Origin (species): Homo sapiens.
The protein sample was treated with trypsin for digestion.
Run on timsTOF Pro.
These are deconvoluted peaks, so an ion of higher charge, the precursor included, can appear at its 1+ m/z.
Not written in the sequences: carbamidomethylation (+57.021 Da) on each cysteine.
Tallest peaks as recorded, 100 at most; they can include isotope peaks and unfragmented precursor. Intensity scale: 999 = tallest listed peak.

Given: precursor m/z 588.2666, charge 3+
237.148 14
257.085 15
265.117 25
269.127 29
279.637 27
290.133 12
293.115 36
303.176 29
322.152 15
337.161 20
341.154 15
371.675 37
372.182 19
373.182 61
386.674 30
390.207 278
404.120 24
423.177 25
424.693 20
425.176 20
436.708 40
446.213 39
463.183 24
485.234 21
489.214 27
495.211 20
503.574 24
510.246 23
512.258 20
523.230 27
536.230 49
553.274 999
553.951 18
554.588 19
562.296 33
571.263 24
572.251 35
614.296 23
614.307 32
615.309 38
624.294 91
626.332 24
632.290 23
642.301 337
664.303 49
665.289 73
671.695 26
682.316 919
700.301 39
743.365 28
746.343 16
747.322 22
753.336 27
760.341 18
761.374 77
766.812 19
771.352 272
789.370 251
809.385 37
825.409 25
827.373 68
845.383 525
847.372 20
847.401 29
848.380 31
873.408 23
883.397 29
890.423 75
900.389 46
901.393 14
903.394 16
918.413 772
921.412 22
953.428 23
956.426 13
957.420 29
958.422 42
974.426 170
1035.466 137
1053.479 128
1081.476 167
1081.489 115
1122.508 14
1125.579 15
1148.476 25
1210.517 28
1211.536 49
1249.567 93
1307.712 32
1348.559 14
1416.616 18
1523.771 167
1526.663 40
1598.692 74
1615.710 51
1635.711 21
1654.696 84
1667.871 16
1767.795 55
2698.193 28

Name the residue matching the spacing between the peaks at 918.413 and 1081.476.
The gap equals 163.063 and corresponds to tyrosine (Y), which has a residue mass of 163.063.

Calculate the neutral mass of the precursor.
1761.778 Da, from (m/z − 1.00728) × 3.

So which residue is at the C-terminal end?
Arginine, i.e. R.

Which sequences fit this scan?
FAQHGTFEYEYSQR
Match confidence: 99%

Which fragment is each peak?
y2 at 303.176, y3 at 390.207, y4 at 553.274, y5 at 682.316, y6 at 845.383, y7 at 974.426, y11 at 1416.616, y13 at 1615.710, b6 at 642.301, b7 at 789.370, b8 at 918.413, b9 at 1081.476, b10 at 1210.517, y3-NH3 at 373.182, y5-H2O at 664.303, y5-NH3 at 665.289, y6-H2O at 827.373, y11-NH3++ at 700.301, y12-H2O at 1526.663, y13-NH3 at 1598.692, b6-H2O at 624.294, b7-H2O at 771.352, b7-NH3++ at 386.674, a6 at 614.307, a7 at 761.374, a8 at 890.423, a9 at 1053.479, internal-EY-CO at 265.117, internal-EY at 293.115, internal-AQH at 337.161

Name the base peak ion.
You are looking at y4 at m/z 553.274, which corresponds to the last 4 residues (YSQR), charge 1+.

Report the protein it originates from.
Splicing factor, proline- and glutamine-rich (SFPQ, P23246), residues 480 to 493.

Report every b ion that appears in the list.
b6, b7, b8, b9 and b10.

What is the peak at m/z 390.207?
What appears at m/z 390.207 is y3, namely the last 3 residues (SQR), charge 1+.